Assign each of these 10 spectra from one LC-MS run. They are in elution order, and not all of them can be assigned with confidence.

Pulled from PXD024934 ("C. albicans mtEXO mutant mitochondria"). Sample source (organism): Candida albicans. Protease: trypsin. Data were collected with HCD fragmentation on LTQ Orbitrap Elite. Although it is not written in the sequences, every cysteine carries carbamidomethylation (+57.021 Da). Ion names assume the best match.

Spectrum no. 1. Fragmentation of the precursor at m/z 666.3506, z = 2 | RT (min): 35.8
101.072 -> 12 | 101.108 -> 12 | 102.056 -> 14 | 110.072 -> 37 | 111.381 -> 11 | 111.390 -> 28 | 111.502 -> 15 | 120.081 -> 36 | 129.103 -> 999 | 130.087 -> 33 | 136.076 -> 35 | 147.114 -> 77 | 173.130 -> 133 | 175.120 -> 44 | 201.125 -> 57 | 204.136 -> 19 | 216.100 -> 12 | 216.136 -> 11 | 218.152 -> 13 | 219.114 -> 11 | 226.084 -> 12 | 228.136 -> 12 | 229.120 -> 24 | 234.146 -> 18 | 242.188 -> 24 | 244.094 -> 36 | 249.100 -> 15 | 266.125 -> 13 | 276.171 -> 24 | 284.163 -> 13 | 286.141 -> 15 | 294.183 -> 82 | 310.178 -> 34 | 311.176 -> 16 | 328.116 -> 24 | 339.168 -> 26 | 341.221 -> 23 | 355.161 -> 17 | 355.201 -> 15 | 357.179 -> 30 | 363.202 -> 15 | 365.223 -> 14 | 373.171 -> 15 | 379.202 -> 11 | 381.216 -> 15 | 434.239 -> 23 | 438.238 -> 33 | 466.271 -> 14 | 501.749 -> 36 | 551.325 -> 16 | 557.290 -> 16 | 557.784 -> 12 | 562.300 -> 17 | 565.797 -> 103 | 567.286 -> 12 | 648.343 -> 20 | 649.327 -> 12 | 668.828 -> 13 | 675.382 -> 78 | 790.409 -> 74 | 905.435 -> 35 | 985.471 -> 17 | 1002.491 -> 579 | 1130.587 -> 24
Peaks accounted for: [(175.120, "y1+"), (276.171, "y2+"), (363.202, "y3+"), (434.239, "y4+"), (562.300, "y5+"), (675.382, "y6+"), (790.409, "y7+"), (905.435, "y8+"), (1002.491, "y9+"), (501.749, "y9++"), (1130.587, "y10+"), (565.797, "y10++"), (201.125, "b2+"), (985.471, "y9-NH3+"), (173.130, "a2+"), (328.116, "internal PDD"), (357.179, "internal DLQ"), (101.072, "immonium Q"), (101.108, "immonium K")]
Ranked matches:
#1 SLKPDDLQASTR via the M+1 peak (prob. 0.90)
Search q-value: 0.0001
Species: Candida albicans
Order taken from the database: S1-L2

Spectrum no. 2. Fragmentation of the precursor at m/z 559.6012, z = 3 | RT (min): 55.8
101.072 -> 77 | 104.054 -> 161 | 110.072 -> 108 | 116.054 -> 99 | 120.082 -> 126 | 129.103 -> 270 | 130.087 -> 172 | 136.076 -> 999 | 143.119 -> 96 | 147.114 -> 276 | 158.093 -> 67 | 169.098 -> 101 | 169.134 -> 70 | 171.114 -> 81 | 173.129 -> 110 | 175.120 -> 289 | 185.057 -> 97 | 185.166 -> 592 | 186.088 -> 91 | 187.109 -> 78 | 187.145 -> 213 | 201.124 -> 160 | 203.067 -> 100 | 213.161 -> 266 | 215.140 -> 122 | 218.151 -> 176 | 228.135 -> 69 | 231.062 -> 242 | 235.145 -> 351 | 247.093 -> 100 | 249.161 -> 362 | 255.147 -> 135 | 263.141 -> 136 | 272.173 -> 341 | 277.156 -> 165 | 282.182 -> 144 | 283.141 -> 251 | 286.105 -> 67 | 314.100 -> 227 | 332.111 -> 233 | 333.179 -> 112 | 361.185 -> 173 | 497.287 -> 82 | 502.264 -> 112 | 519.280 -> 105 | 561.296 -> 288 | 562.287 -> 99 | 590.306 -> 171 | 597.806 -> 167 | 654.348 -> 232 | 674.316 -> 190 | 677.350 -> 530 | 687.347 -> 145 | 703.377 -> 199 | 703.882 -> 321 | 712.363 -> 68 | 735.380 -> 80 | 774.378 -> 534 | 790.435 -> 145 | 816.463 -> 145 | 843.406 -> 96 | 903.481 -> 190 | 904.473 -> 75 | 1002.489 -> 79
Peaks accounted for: [(175.120, "y1+"), (272.173, "y2+"), (502.264, "y4+"), (687.347, "y6+"), (774.378, "y7+"), (263.141, "b2+"), (674.316, "b6+"), (158.093, "y1-NH3+"), (255.147, "y2-NH3+"), (235.145, "a2+"), (283.141, "internal PAN"), (101.072, "immonium Q"), (104.054, "immonium M"), (136.076, "immonium Y")]
Ranked matches:
#1 YVEPANPMSGQTEPR via the M+1 peak (prob. 0.99)
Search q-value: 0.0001
Species: Candida albicans
Order taken from the database: Y1-V2, E3-N6, P7-M8, G10-Q11, T12-E13

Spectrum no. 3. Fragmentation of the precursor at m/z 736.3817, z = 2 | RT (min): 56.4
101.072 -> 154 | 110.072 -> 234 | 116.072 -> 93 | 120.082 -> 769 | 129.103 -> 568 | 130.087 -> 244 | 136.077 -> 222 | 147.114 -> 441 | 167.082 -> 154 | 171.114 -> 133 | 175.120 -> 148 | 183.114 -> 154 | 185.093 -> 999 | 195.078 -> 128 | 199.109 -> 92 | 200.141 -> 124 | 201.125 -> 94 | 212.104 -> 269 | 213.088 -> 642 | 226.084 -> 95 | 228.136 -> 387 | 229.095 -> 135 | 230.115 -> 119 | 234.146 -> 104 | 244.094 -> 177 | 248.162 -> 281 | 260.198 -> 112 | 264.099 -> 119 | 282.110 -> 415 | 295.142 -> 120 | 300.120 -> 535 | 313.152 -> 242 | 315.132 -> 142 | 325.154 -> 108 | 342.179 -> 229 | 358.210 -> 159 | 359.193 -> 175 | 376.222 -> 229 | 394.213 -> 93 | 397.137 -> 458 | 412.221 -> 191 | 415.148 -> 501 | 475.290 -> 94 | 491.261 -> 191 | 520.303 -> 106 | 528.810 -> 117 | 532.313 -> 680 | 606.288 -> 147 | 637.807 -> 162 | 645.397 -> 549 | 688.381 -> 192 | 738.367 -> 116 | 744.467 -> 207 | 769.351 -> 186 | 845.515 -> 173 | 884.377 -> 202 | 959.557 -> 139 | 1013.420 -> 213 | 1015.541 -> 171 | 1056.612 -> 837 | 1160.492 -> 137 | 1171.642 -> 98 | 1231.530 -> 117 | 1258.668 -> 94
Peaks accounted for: [(147.114, "y1+"), (248.162, "y2+"), (376.222, "y3+"), (475.290, "y4+"), (532.313, "y5+"), (645.397, "y6+"), (744.467, "y7+"), (845.515, "y8+"), (959.557, "y9+"), (1056.612, "y10+"), (528.810, "y10++"), (1171.642, "y11+"), (1258.668, "y12+"), (213.088, "b2+"), (300.120, "b3+"), (415.148, "b4+"), (129.103, "y1-H2O+"), (130.087, "y1-NH3+"), (358.210, "y3-H2O+"), (359.193, "y3-NH3+"), (195.078, "b2-H2O+"), (282.110, "b3-H2O+"), (397.137, "b4-H2O+"), (185.093, "a2+"), (171.114, "internal IG"), (183.114, "internal TV-H2O"), (200.141, "internal VQ-CO"), (201.125, "internal TV"), (212.104, "internal PN"), (228.136, "internal VQ"), (230.115, "internal QT"), (295.142, "internal PNT-H2O"), (313.152, "internal PNT"), (412.221, "internal PNTV"), (101.072, "immonium Q")]
Ranked matches:
#1 DPSDPNTVIGVQTK via the M+1 peak (prob. 0.99)
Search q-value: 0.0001
Species: Candida albicans
Order taken from the database: D1-P2

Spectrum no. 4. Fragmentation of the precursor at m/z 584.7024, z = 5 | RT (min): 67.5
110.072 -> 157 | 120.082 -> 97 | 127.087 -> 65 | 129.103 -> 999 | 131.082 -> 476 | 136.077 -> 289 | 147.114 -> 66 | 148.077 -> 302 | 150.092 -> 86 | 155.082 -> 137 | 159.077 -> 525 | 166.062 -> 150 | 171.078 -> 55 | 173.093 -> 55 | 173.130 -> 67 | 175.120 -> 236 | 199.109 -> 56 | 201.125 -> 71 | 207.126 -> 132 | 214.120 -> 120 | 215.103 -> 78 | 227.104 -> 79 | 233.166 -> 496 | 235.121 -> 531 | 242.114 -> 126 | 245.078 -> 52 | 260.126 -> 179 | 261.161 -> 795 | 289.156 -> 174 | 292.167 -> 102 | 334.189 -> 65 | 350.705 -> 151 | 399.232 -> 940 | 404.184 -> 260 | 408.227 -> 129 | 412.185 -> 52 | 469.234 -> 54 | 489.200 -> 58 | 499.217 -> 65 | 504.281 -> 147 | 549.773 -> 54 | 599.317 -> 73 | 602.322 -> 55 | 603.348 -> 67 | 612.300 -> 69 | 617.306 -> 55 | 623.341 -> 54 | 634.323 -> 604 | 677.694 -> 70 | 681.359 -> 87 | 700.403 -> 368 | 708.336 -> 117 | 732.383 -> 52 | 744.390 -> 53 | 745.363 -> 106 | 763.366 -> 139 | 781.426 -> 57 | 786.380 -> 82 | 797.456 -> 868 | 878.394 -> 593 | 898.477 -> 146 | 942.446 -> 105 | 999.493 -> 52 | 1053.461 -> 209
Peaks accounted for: [(175.120, "y1+"), (504.281, "y4+"), (603.348, "y5+"), (700.403, "y6+"), (350.705, "y6++"), (797.456, "y7+"), (399.232, "y7++"), (602.322, "y10++"), (681.359, "y12++"), (781.426, "y14++"), (898.477, "y16++"), (599.317, "y16+++"), (159.077, "b2+"), (260.126, "b3+"), (242.114, "b3-H2O+"), (131.082, "a2+"), (334.189, "internal PHV"), (469.234, "internal PHPH"), (623.341, "internal PPVTID"), (110.072, "immonium H"), (136.077, "immonium Y")]
Ranked matches:
#1 SATPGSSTSIPHPHVTSADYKPPVTIDR via the M+1 peak (prob. 0.90)
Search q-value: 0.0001
Species: Candida albicans
Order taken from the database: S1-A2, P4-H12, P13-H14, V15-T16, S17-A18, D19-K21, T25-D27

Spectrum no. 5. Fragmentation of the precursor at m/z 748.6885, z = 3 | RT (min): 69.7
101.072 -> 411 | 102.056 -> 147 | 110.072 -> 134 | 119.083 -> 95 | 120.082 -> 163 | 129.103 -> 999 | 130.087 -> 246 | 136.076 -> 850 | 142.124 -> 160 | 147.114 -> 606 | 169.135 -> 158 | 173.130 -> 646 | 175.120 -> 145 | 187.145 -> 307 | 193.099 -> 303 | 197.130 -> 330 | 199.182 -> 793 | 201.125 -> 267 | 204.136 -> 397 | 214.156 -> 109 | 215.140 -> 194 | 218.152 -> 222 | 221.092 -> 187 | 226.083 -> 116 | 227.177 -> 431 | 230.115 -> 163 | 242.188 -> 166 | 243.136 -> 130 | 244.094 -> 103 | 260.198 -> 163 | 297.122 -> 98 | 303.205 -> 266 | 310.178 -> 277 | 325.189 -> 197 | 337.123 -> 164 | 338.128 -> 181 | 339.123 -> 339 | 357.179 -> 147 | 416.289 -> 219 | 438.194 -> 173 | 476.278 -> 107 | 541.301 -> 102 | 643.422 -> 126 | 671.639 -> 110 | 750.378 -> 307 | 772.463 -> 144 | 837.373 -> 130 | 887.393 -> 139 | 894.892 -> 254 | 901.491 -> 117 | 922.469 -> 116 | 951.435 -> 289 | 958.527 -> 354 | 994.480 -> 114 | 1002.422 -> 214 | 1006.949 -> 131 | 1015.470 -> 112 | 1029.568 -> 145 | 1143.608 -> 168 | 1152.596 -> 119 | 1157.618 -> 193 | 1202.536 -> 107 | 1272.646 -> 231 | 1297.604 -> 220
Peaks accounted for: [(147.114, "y1+"), (218.152, "y2+"), (922.469, "y8+"), (894.892, "y15++"), (951.435, "y16++"), (1015.470, "y17++"), (215.140, "b2+"), (837.373, "b7+"), (129.103, "y1-H2O+"), (130.087, "y1-NH3+"), (201.125, "y2-NH3+"), (1006.949, "y17-NH3++"), (197.130, "b2-H2O+"), (325.189, "b3-H2O+"), (187.145, "a2+"), (357.179, "internal QID"), (101.072, "immonium Q"), (102.056, "immonium E"), (120.082, "immonium F")]
Ranked matches:
#1 LTQIDDETQQQFENQSVAK plus a sodium ion in place of a proton (+21.982 Da), site not determined (prob. 0.40)

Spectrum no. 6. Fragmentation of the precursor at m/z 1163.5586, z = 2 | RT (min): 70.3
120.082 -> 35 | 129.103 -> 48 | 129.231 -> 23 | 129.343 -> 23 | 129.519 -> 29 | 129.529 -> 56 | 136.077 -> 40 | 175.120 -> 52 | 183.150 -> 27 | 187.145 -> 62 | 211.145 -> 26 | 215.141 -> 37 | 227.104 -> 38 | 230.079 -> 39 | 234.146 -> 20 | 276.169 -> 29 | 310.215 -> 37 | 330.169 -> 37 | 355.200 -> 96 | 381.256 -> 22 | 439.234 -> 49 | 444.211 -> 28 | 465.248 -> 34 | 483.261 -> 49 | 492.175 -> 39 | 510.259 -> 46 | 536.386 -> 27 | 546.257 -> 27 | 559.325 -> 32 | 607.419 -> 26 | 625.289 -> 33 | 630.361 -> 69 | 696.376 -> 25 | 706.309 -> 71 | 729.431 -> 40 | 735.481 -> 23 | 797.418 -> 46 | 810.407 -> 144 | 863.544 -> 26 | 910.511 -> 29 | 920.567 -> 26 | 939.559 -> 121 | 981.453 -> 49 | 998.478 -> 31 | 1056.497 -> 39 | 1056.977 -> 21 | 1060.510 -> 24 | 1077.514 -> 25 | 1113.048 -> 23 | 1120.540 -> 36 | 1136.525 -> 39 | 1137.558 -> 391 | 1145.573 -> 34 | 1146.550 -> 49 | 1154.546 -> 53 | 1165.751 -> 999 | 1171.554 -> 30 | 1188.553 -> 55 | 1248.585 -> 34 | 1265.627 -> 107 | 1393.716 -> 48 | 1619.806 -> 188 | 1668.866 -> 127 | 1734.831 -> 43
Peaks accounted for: [(175.120, "y1+"), (276.169, "y2+"), (439.234, "y3+"), (696.376, "y6+"), (797.418, "y7+"), (1137.558, "y10+"), (1265.627, "y11+"), (1393.716, "y12+"), (1619.806, "y14+"), (810.407, "y14++"), (1734.831, "y15+"), (998.478, "y17++"), (215.141, "b2+"), (330.169, "b3+"), (444.211, "b4+"), (706.309, "b6+"), (1060.510, "b9+"), (1188.553, "b10+"), (1120.540, "y10-NH3+"), (1248.585, "y11-NH3+"), (1171.554, "b10-NH3+"), (187.145, "a2+"), (1154.546, "p-NH3++"), (355.200, "internal PEK"), (483.261, "internal PEKQ"), (492.175, "internal DNFD"), (120.082, "immonium F"), (136.077, "immonium Y")]
Ranked matches:
#1 TLDNFDPEKQPNETSAVYTR via the M+1 peak (prob. 0.99)
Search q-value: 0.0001
Species: Candida albicans
Order taken from the database: T1-L2, P7-E8, P11-E13, S15-V17

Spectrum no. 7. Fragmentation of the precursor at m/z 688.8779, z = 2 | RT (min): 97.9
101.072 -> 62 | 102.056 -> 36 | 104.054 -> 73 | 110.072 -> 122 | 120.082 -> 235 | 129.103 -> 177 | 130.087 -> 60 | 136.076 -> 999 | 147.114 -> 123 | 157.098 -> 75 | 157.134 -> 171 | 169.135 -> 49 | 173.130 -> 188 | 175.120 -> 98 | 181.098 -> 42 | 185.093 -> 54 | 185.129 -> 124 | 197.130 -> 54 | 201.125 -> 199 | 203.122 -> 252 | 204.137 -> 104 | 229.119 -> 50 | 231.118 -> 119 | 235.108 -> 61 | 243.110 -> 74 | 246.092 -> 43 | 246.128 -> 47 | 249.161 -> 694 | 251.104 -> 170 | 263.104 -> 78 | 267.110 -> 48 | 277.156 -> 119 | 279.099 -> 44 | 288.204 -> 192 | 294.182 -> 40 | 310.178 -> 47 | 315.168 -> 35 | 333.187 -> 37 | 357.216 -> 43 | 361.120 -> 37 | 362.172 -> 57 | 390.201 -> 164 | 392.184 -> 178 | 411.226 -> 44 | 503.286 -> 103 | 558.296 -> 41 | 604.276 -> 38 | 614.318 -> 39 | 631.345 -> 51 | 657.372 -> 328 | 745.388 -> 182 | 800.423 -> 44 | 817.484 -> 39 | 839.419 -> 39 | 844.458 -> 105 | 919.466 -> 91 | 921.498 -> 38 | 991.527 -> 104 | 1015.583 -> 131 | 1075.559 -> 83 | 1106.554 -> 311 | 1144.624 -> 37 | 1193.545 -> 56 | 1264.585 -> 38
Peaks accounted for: [(175.120, "y1+"), (288.204, "y2+"), (817.484, "y7+"), (1015.583, "y9+"), (1144.624, "y10+"), (231.118, "b2+"), (203.122, "a2+"), (102.056, "immonium E"), (104.054, "immonium M")]
Ranked matches:
#1 MVEPTTSLIDIR via the M+2 peak (prob. 0.65)

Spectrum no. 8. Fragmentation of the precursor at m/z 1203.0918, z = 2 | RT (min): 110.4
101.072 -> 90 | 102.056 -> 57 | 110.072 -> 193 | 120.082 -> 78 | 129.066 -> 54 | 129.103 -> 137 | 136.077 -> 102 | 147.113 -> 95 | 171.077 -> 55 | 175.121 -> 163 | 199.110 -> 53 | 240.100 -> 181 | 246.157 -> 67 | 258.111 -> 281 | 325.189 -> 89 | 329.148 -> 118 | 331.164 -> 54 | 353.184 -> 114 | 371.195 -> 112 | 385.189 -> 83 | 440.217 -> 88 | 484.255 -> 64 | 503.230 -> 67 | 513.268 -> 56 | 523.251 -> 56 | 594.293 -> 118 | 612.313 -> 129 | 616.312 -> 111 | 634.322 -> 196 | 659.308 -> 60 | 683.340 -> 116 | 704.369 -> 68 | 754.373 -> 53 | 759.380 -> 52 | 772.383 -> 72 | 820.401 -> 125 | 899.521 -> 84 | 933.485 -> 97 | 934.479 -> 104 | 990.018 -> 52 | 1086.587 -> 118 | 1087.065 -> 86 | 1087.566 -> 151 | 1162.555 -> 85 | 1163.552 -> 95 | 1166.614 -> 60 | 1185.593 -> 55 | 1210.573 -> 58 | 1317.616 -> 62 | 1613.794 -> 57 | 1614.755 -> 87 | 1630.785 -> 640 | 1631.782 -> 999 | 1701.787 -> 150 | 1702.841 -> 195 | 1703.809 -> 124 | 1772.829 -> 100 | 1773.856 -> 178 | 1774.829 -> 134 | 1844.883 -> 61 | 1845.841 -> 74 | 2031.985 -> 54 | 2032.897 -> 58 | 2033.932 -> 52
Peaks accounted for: [(175.121, "y1+"), (246.157, "y2+"), (820.401, "y7+"), (933.485, "y8+"), (1162.555, "y10+"), (1630.785, "y14+"), (1701.787, "y15+"), (1772.829, "y16+"), (2031.985, "y19+"), (258.111, "b2+"), (371.195, "b3+"), (772.383, "b8+"), (240.100, "b2-H2O+"), (353.184, "b3-H2O+"), (440.217, "b4-H2O+"), (683.340, "b7-H2O+"), (754.373, "b8-H2O+"), (102.056, "a1+"), (331.164, "internal STAA"), (101.072, "immonium Q"), (1163.552, "y10+ M+1"), (1631.782, "y14+ M+1")]
Ranked matches:
#1 EQISTAAAPEEINDISNMEIAR via the M+3 peak (prob. 0.90)
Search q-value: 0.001
Species: Candida albicans
Order taken from the database: E1-Q2, S4-A6, P9-I12, N13-D14, S16-I20

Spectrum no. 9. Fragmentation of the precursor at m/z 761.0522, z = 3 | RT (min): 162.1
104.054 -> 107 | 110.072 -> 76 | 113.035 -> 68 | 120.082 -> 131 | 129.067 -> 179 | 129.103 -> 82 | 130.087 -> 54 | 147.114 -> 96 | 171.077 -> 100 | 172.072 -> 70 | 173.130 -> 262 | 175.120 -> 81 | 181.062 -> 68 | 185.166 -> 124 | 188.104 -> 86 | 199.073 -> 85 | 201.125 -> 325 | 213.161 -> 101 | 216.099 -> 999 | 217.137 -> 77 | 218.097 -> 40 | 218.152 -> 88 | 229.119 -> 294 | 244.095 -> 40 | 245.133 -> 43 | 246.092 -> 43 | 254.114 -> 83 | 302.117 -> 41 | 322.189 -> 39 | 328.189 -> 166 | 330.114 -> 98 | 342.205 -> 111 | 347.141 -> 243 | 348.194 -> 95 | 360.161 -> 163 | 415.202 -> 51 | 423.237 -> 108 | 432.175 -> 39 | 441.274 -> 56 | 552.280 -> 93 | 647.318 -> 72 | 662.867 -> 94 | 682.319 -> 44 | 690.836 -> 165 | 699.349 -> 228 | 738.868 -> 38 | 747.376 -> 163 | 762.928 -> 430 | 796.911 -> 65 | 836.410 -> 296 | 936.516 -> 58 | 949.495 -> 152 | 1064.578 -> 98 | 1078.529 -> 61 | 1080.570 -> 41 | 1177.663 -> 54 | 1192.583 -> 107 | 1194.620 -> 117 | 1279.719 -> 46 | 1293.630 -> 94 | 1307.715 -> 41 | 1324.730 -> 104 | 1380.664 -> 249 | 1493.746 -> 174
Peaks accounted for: [(175.120, "y1+"), (322.189, "y2+"), (423.237, "y3+"), (552.280, "y4+"), (699.349, "y5+"), (836.410, "y6+"), (949.495, "y7+"), (1078.529, "y8+"), (1192.583, "y9+"), (1293.630, "y10+"), (647.318, "y10++"), (1380.664, "y11+"), (690.836, "y11++"), (1493.746, "y12+"), (747.376, "y12++"), (796.911, "y13++"), (216.099, "b2+"), (347.141, "b3+"), (682.319, "y5-NH3+"), (738.868, "y12-NH3++"), (199.073, "b2-NH3+"), (330.114, "b3-NH3+"), (188.104, "a2+"), (173.130, "internal LS-CO"), (185.166, "internal LV-CO"), (201.125, "internal LS"), (213.161, "internal LV"), (217.137, "internal ML-CO"), (218.097, "internal NM-CO"), (229.119, "internal LD"), (244.095, "internal NE"), (245.133, "internal ML"), (246.092, "internal NM"), (328.189, "internal DLV"), (342.205, "internal LDL"), (360.161, "internal MLD"), (432.175, "internal STNE"), (441.274, "internal LDLV"), (104.054, "immonium M"), (110.072, "immonium H"), (120.082, "immonium F")]
Ranked matches:
#1 TNMLDLVLSTNELHFETFR via the M+1 peak (prob. 0.99)
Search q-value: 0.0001
Species: Candida albicans
Order taken from the database: T1-N2, L4-L6

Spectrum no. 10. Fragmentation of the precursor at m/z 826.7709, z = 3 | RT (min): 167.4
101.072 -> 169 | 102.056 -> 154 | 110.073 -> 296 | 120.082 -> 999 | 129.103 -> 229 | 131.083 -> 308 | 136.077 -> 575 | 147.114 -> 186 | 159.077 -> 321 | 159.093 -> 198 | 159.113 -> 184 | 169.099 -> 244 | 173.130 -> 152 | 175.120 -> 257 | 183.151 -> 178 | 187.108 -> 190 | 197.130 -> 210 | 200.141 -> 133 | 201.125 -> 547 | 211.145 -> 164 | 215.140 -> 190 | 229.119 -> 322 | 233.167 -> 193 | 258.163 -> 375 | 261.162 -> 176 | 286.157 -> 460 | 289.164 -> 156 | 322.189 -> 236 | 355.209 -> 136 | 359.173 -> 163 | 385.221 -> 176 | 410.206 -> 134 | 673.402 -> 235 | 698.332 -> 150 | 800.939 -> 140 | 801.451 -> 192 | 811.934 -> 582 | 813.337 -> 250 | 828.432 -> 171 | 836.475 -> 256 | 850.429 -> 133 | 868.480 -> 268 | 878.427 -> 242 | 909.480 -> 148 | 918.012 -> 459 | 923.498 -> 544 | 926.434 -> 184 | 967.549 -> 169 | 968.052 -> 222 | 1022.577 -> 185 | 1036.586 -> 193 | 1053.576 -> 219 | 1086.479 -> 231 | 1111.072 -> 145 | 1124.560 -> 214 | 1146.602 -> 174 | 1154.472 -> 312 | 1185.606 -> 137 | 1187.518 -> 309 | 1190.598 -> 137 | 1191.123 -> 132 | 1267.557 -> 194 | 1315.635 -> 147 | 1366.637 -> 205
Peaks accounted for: none
Ranked matches: none found